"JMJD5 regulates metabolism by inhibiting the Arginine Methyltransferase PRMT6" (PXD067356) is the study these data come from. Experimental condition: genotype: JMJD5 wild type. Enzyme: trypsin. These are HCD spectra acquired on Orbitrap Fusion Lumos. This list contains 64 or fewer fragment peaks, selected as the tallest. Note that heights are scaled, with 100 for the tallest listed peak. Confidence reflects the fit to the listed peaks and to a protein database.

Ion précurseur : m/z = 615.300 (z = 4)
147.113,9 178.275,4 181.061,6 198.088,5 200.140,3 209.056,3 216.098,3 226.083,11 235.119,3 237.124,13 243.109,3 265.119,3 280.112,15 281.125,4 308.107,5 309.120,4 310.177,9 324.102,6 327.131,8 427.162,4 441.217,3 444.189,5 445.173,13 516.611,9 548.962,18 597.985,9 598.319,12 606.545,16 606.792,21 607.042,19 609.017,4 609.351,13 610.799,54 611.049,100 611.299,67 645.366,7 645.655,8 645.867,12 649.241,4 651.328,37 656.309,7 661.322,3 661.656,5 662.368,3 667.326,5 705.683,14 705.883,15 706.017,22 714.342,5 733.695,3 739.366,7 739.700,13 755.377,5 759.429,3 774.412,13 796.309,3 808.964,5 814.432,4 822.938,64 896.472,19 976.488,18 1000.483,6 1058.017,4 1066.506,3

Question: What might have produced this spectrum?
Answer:
* QNTYC[Carbamidomethyl]FPHSLRWIVSQMYK - secure

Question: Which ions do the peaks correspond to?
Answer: 147.113: y1 +K, 310.177: y2 +Y, 441.217: y3 +M, 656.309: y5 +SQ, 755.377: y6 +V, 662.368: y10²⁺, 705.883: y11²⁺ +S, 774.412: y12²⁺ +H, 516.611: y12³⁺, 822.938: y13²⁺ +P, 548.962: y13³⁺, 896.472: y14²⁺ +F, 597.985: y14³⁺, 976.488: y15²⁺ +C[Carbamidomethyl], 651.328: y15³⁺, 1058.017: y16²⁺ +Y, 705.683: y16³⁺, 739.366: y17³⁺ +T, 243.109: b2 +QN, 814.432: y13-NH3²⁺, 226.083: b2-NH3, 327.131: b3-NH3, 649.241: b5-H2O, 796.309: b6-H2O, 1000.483: b16-H2O²⁺, 1066.506: b17-NH3²⁺, 610.799: parent-H2O⁴⁺, 611.049: parent-NH3⁴⁺, 198.088: internal NT-H2O, 216.098: internal NT, 235.119: internal PH, 237.124: internal TY-CO, 265.119: internal TY, 280.112: internal C[Carbamidomethyl]F-CO, 308.107: internal C[Carbamidomethyl]F, 324.102: internal YC[Carbamidomethyl], 598.319: y14³⁺ M+1, 611.299: parent-NH3⁴⁺ M+1, 706.017: y16³⁺ M+1, 739.700: y17³⁺ M+1

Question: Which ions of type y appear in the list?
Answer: y1, y2, y3, y5, y6, y10, y11, y12, y13, y14, y15, y16 and y17.

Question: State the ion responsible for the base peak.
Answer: m/z 611.049: parent-NH3⁴⁺, the whole peptide after loss of ammonia.

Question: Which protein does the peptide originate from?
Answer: GTPase-activating protein and VPS9 domain-containing protein 1 (GAPVD1, Q14C86, Homo sapiens), residues 271 to 289; it is shared, with other genes numbering 1.